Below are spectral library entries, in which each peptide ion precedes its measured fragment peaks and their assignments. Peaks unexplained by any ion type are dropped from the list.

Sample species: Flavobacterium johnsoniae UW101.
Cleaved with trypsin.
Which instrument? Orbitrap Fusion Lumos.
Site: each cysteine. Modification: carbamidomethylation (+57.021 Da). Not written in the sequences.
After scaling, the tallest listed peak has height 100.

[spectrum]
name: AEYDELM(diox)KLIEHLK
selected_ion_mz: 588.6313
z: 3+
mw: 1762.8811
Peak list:
> 147.112/12 y1
> 173.091/100 a2
> 201.086/47 b2
> 215.138/2 int(EL-CO)
> 217.081/4 int(DE-CO)
> 223.154/3 int(HL-CO)
> 242.186/3 y2-H2O
> 243.132/4 int(EL)
> 245.076/17 int(DE)
> 249.097/7 int(EH-H2O)
> 251.102/10 int(YD-CO)
> 251.149/11 int(HL)
> 260.196/21 y2
> 267.107/9 int(EH)
> 277.120/8 int(LM(diox))
> 279.096/27 int(YD)
> 292.132/16 int(M(diox)K)
> 358.158/6 int(DEL)
> 362.181/3 int(IEH-H2O)
> 379.245/3 y3-H2O
> 380.192/13 int(IEH)
> 390.129/7 int(EYD-H2O)
> 397.255/25 y3
> 405.216/4 int(LM(diox)K)
> 408.139/23 int(EYD)
> 493.277/8 int(LIEH)
> 508.285/5 y4-H2O
> 521.188/6 int(DELM(diox))
> 521.225/3 int(YDEL)
> 522.300/8 y8 2+
> 526.297/26 y4
> 578.840/14 y9 2+
> 621.367/7 y5-H2O
> 634.356/13 y10-H2O 2+
> 639.381/28 y5
> 643.361/15 y10 2+
> 700.874/20 y11 2+
> 734.456/5 y6-H2O
> 752.464/31 y6
> 773.395/5 y12-H2O 2+
> 773.902/6 y12-H2O 2+ M+1
> 782.407/47 y12 2+
> 837.925/3 y13-H2O 2+
> 846.926/5 y13 2+
> 880.558/24 y7
> 1043.588/23 y8
> 1156.673/12 y9
> 1285.711/5 y10
> 1400.739/3 y11
How sure: highly likely, 90%

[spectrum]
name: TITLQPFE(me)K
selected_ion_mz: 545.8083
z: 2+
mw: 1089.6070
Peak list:
> 120.080/4 imm. F
> 129.101/4 y1-H2O
> 130.085/2 y1-NH3
> 147.112/5 y1
> 187.143/100 a2
> 197.128/1 b2-H2O
> 215.138/19 b2
> 217.132/3 int(PF-CO)
> 242.149/2 int(LQ)
> 245.127/6 int(PF)
> 272.159/6 y2-H2O
> 290.170/6 y2
> 298.174/4 b3-H2O
> 316.185/3 b3
> 343.196/2 int(TLQ)
> 388.185/9 int(PFE(me))
> 411.260/1 b4-H2O
> 437.237/5 y3
> 534.289/47 y4
> 536.799/1 prec-H2O 2+
> 644.336/8 y5-H2O
> 645.323/14 y5-NH3
> 662.348/4 y5
> 775.433/5 y6
> 859.452/2 y7-NH3
> 876.477/38 y7
How sure: highly likely, 90%